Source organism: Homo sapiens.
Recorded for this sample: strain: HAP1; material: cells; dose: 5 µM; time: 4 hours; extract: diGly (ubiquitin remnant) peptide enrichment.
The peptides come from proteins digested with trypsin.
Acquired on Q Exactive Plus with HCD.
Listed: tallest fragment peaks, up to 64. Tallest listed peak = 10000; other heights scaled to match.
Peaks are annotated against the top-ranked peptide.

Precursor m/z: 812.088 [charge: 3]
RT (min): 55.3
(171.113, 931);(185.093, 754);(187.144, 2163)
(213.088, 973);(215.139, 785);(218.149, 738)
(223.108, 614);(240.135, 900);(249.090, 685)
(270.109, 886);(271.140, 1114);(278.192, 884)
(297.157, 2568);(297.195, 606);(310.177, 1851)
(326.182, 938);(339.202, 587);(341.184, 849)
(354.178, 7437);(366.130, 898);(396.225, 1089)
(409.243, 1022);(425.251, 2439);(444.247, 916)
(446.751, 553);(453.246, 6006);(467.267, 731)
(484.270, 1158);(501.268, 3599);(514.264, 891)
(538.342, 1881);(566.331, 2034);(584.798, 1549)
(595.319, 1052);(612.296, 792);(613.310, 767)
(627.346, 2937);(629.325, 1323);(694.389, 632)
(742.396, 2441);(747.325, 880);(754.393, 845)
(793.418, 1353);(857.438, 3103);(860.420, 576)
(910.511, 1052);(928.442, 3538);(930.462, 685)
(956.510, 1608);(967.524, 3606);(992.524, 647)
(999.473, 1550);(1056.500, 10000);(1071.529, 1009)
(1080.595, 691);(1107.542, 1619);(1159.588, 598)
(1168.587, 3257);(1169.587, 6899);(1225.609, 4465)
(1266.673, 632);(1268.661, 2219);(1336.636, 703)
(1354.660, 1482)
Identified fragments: y(2) +AK = 218.15, y(4) +PE = 444.25, y(5) +G = 501.27, y(6) +Q = 629.33, y(8) +DL = 857.44, y(9) +V = 956.51, y(10) +D = 1071.53, y(11) +P = 1168.59, y(11)++ = 584.80, y(12) +G = 1225.61, y(12)++ = 613.31, y(13) +E = 1354.66, b(5) = 627.35, b(8) +PSV = 910.51, b(9) +G = 967.52, b(9)++ = 484.27, b(10) +L = 1080.60, b(12) +EG = 1266.67, y(6)-NH3 = 612.30, y(13)-H2O = 1336.64, b(2)-NH3 = 339.20, b(3)-NH3 = 396.23, b(7)-H2O = 793.42, b(8)-H2O++ = 446.75, int GPD = 270.11, int PSVG = 341.18, int K[GG]GDV = 514.26
Proposed peptide: IK[GG]GDVPSVGLEGPDVDLQGPEAK (99%)
Modified residues: a diglycine remnant of ubiquitin on K2; Molecular formula: C105H172N28O38; Calculated mass: 2433.2387 Da; Share of listed intensity explained: 36%; Bond coverage: 13 of 22; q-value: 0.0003; Protein's organism: Homo sapiens; Measured neutral mass: 2433.242 Da; Residues whose order the peaks leave open: I1-V5, P6-V8, D16-L17, P20-E21, A22-K23